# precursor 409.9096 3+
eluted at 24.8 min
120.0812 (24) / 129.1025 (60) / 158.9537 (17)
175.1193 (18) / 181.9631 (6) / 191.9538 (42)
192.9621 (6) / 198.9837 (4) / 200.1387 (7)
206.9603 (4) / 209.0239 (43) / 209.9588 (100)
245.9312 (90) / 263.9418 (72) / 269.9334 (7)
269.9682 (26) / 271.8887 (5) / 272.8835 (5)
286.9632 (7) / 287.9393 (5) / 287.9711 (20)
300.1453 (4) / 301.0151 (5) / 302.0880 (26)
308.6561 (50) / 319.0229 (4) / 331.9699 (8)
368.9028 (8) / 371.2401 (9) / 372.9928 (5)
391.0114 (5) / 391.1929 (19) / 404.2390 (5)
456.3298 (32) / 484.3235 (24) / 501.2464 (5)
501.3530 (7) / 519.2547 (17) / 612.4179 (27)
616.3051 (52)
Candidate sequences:
1. RITIKPQTDR, probability 99%
PTMs: none; Error: -2.1 ppm; Explained intensity: 30%; Bonds covered: 6 of 9; Observed mass: 1226.707 Da; Residues whose order the peaks leave open: R1-T3, T8-D9
Ions assigned: {"y5": 616.3051, "y5²⁺": 308.6561, "a4": 456.3298, "b5": 612.4179, "b4": 484.3235, "y3": 391.1929, "y1": 175.1193, "y4": 519.2547, "b3": 371.2401, "prec-NH3³⁺": 404.2390, "y4-H2O": 501.2464, "y5-NH3²⁺": 300.1453}

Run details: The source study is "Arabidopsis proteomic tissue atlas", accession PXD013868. Source species: Arabidopsis thaliana. Sample conditions: strain: Columbia-0; genotype: wild type. Digestion was done with trypsin. Fragmentation: HCD; instrument: Q Exactive HF.